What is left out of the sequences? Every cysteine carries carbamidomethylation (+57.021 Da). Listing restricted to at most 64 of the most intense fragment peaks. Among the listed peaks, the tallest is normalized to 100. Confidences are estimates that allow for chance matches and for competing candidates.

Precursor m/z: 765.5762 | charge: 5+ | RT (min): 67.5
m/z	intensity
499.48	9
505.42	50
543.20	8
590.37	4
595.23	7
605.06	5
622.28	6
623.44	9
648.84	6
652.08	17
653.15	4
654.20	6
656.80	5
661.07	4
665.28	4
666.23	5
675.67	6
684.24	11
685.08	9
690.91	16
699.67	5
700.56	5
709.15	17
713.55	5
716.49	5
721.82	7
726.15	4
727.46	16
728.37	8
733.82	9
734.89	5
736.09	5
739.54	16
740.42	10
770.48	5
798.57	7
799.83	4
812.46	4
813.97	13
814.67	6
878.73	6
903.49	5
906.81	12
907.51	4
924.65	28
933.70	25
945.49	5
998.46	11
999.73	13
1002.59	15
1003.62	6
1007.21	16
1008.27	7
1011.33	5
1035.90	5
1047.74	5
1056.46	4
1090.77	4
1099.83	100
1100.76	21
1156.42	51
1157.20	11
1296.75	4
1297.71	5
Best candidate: AETTASGYIQHHLQNLTFGQLPNGGWGFAHTAAEAK, probability 90%
Modified residues: none | Molecular formula: C171H251N49O52 | Theoretical neutral mass: 3822.8503 Da | Explained intensity: 48% | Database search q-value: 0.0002 | Measured neutral mass: 3822.845 Da | Order not fixed by the main ion series: A1-H12, L13-T17, P22-N23, G25-W26, T31-K36
Interpreted peaks: 590.37 [y6], 727.46 [y7], 798.57 [y8], 945.49 [y9], 1002.59 [y10], 623.44 [y12++], 652.08 [y13++], 813.97 [y16++], 906.81 [y18++], 1296.75 [b12], 933.70 [b17++], 1007.21 [b18++], 690.91 [b19+++], 1099.83 [b20++], 1156.42 [b21++], 543.20 [b6-H2O], 998.46 [b18-NH3++ or b18-H2O++], 728.37 [y7 13C], 1003.62 [y10 13C]

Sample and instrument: Proteins were proteolysed with trypsin. Fragment tolerance: 0.5 m/z.